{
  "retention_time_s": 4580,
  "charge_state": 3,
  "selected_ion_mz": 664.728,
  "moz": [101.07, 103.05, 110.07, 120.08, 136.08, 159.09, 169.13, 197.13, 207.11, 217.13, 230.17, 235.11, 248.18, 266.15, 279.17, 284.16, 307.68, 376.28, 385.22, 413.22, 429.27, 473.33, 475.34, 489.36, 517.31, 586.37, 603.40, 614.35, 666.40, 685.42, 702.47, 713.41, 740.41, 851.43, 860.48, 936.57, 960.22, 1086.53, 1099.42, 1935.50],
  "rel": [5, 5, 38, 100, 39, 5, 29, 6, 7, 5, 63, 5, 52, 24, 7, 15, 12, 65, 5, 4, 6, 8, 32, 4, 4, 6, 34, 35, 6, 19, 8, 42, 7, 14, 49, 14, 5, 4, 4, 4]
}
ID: [+229.1629]-AQQGVFPVSFVQVK[+229.1629]
Estimated confidence: secure
PTMs: a TMT 6/10/11-plex tag on the N-terminus and a TMT 6/10/11-plex tag on K14
Formula: C88[13C]8H152N20[15N]2O23
Calculated mass: 1991.1610 Da
Cleavages seen: 9 of 13
Neutral mass: 1991.162 Da
Ions assigned: 120.08 = immonium F, 376.28 = y1, 230.17 = whole tag, 860.48 = b6, 713.41 = b5, 614.35 = b4, 603.40 = y3, 475.34 = y2, 169.13 = PV-CO internal, 266.15 = PVS-H2O internal, 685.42 = a5, 284.16 = PVS internal, 936.57 = y6, 702.47 = y4, 207.11 = SF-CO internal, 429.27 = b2, 197.13 = PV internal, 586.37 = y3-NH3, 235.11 = SF internal, 101.07 = immonium Q, 413.22 = QQGV internal

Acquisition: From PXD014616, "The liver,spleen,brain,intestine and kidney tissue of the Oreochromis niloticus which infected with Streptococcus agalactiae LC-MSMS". The biological source of the sample is Oreochromis niloticus niloticus. Conditions of this sample: fraction: 10. The digestion used trypsin. Run on Q Exactive, fragmented with HCD.